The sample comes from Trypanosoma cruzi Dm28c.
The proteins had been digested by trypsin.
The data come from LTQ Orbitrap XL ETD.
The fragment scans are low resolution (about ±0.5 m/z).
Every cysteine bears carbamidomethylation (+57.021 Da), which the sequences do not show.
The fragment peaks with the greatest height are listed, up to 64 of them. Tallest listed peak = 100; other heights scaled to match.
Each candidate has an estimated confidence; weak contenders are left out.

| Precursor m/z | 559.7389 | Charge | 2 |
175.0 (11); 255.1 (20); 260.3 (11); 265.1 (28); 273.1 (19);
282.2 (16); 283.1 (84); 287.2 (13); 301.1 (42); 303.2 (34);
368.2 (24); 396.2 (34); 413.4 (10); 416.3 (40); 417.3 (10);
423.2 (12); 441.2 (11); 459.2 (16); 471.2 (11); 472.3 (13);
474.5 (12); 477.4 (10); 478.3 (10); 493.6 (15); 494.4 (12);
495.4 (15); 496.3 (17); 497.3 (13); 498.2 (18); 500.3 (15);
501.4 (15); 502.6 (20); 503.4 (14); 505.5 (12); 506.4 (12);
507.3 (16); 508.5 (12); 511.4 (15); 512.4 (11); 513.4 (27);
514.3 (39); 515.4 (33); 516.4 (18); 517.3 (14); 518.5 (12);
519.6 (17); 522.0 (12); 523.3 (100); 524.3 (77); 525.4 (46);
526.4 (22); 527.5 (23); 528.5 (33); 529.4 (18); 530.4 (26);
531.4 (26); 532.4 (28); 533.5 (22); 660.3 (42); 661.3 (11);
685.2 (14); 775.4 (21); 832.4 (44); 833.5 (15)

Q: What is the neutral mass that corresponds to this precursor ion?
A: M = (m/z − 1.00728) × 2 = 1117.463 Da.

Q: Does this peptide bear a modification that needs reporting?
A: Nope.

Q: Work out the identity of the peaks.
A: y1 +R (175.0), y2 +Q (303.2), y3 +I (416.3), y5 +DE (660.3), y6 +D (775.4), y7 +G (832.4), y8^2+ +D (474.5), b4 (287.2), b6 +GD (459.2), y3 M+1 (417.3), y5 M+1 (661.3), y7 M+1 (833.5)

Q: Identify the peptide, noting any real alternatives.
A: GGGDGDDEIQR
Assignment confidence: almost certain
Other possibilities: none

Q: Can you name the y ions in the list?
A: y1, y2, y3, y5, y6, y7 and y8.

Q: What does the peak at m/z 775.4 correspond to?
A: mz=775.4; ion=y6; description=the last 6 residues (DDEIQR), charge 1+

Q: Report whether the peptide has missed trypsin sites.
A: None present.

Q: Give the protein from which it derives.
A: Proteasome regulatory ATPase subunit 1 (TCDM_02535, V5B5X1), residues 291 to 301.